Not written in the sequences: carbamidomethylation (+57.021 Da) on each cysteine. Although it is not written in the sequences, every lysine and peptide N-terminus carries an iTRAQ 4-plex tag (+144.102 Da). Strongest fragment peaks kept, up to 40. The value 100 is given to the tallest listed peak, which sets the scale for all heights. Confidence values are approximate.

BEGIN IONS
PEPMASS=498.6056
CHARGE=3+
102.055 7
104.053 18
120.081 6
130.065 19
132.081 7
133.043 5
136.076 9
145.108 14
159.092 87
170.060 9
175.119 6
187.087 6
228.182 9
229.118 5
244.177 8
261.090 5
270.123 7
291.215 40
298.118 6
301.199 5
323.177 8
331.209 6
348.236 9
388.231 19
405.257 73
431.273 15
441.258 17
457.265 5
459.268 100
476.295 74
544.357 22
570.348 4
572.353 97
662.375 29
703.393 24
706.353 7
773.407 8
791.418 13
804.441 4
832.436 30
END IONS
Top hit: VSQLMEWANK
Posterior probability: 0.99
Elemental formula: C61[13C]6H108N16[15N]2O18S
Bonds covered: 9 of 9
Neutral mass: 1492.795 Da
Stretches of unproven order: none
Ion assignments:
b3: 459.268
b4: 572.353
imm(W): 159.092
y3: 476.295
y2: 405.257
y1: 291.215
b6: 832.436
y4: 662.375
b5: 703.393
a4: 544.357
y2-NH3: 388.231
imm(M): 104.053
b3-H2O: 441.258
a3: 431.273
whole tag: 145.108
y5: 791.418
b1: 244.177
y4-NH3^2: 323.177
y5-H2O: 773.407
imm(E): 102.055
b2: 331.209
internal ME: 261.090
a6: 804.441

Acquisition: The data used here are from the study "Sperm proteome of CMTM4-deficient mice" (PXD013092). Biological source: Mus musculus. Sample conditions: material: sperm; itraq mix: Cmtm4 knockout and wild type. Protease: trypsin. Mass spectrometer used: Q Exactive.